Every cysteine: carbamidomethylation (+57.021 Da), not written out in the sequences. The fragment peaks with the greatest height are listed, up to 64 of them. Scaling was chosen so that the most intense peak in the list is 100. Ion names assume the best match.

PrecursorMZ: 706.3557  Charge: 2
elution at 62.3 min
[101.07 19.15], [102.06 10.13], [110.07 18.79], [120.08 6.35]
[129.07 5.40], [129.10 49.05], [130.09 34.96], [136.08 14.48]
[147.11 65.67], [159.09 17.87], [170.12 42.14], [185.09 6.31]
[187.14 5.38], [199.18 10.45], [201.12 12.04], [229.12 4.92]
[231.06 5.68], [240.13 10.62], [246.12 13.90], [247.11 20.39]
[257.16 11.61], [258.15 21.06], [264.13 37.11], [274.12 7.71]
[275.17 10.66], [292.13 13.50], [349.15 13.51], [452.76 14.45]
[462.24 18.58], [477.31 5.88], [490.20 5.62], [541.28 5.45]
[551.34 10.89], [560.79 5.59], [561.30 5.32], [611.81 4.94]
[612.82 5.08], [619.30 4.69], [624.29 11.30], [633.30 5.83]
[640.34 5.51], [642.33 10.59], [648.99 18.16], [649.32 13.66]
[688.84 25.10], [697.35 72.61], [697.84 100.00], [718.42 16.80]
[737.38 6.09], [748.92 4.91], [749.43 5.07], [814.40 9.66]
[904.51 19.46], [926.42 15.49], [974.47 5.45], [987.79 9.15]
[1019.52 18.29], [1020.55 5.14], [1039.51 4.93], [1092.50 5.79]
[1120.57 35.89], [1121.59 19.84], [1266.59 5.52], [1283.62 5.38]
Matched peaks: 101.07 is a1, 129.10 is y1-H2O, 130.09 is y1-NH3, 136.08 is Imm-Y, 147.11 is y1, 159.09 is Imm-W, 201.12 is int. TV, 257.16 is y2-H2O, 258.15 is y2-NH3, 264.13 is a2, 274.12 is b2-H2O, 275.17 is y2, 292.13 is b2, 452.76 is y7++, 490.20 is b4-H2O, 560.79 is y9++, 624.29 is b10-H2O++, 633.30 is b10++, 642.33 is y10++, 697.35 is precursor-H2O++, 697.84 is precursor-NH3++, 718.42 is y6, 904.51 is y7, 1019.52 is y8, 1120.57 is y9, 1283.62 is y10
ID: QYTDWSRTVQK (very high, 99%)
Monoisotopic mass: 1410.6892 Da
Share of listed intensity explained: 62%
Organism: Homo sapiens
Precursor neutral mass: 1410.697 Da

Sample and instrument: The specimen is from Homo sapiens. Experimental condition: method: Q Exactive, LC-MS/MS. Protease: trypsin. For these spectra the fragmentation method was HCD.